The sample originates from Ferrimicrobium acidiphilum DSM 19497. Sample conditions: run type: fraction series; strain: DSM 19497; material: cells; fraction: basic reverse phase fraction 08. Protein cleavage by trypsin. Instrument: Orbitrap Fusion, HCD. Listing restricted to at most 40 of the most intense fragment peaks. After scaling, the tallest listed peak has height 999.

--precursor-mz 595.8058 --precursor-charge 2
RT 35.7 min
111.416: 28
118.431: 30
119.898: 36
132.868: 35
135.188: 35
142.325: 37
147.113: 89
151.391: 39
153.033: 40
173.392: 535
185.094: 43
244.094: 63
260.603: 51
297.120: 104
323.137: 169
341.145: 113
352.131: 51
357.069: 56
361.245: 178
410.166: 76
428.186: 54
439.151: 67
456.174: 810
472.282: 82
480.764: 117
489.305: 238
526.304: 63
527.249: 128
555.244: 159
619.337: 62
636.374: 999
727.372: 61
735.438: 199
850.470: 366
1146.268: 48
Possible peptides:
- [-17.0265]-QTQDVFQTLK: confident, 99%
PTMs: cyclisation to pyroglutamate on the N-terminus; Molecular formula: C53H83N13O18; Calculated mass: 1189.5979 Da; Share of listed intensity explained: 73%; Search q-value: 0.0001; From protein: Isocitrate dehydrogenase [NADP] (icd1, A0A0D8FWG7); Measured neutral mass: 1189.597 Da; Order taken from the database: Q1-Q3, T8-L9
Fragment assignments: y1 at 147.11; a2 at 185.09; QD internal at 244.09; b3-H2O at 323.14; b3 at 341.15; y3 at 361.25; b4-NH3 at 439.15; b4 at 456.17; y4-NH3 at 472.28; y8-H2O²⁺ at 480.76; y4 at 489.31; a5 at 527.25; b5 at 555.24; y5 at 636.37; y6 at 735.44; y7 at 850.47